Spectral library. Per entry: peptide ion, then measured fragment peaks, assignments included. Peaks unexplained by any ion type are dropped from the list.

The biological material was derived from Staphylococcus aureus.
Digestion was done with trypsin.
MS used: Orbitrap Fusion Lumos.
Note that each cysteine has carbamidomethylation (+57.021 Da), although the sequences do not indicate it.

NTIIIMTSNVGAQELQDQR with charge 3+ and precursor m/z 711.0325
-----
1044.51 100 <y9>;
303.18 33 <y2>;
788.40 32 <y6>;
916.46 31 <y7>;
659.35 29 <y5>;
442.27 22 <b4>;
329.18 21 <b3>;
987.49 18 <y8>;
216.10 16 <b2>;
546.27 14 <y4>;
311.17 13 <b3-H2O>;
418.21 12 <y3>;
899.43 10 <y7-NH3>;
198.09 8 <b2-H2O>;
175.12 8 <y1>;
188.10 8 <a2>;
1344.65 8 <y12>;
1143.58 8 <y10>;
227.18 7 <internal II>;
199.18 7 <internal II-CO>;
555.35 6 <b5>;
424.26 5 <b4-H2O>;
1027.48 5 <y9-NH3>;
529.24 5 <y4-NH3>;
402.20 4 <internal TSNV>;
301.19 4 <a3>;
129.07 3 <internal GA>;
286.15 3 <y2-NH3>;
202.08 2 <internal SN>
-----
Probability: 99%

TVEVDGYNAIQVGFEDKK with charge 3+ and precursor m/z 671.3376
-----
173.13 100 <a2>;
822.43 50 <y7>;
933.48 43 <y8-NH3>;
1583.77 39 <y14>;
201.12 38 <b2>;
1063.59 34 <y9>;
723.38 31 <y6>;
950.50 28 <y8>;
1134.63 26 <y10>;
1248.67 25 <y11>;
129.10 25 <y1-H2O>;
136.08 20 <Imm-Y>;
1006.51 16 <prec²⁺>;
120.08 13 <Imm-F>;
183.11 12 <b2-H2O>;
1468.76 10 <y13>;
330.17 10 <b3>;
275.21 9 <y2>;
616.33 9 <y11-NH3²⁺>;
147.11 8 <y1>;
450.17 7 <internal DGYN>;
897.45 6 <y16-H2O²⁺>;
624.84 6 <y11²⁺>;
406.17 6 <internal GYNA>;
841.93 5 <y15²⁺>;
336.12 4 <internal DGY>;
390.23 4 <y3>;
373.18 4 <internal EDK>;
666.35 4 <y5>
-----
Probability: 99%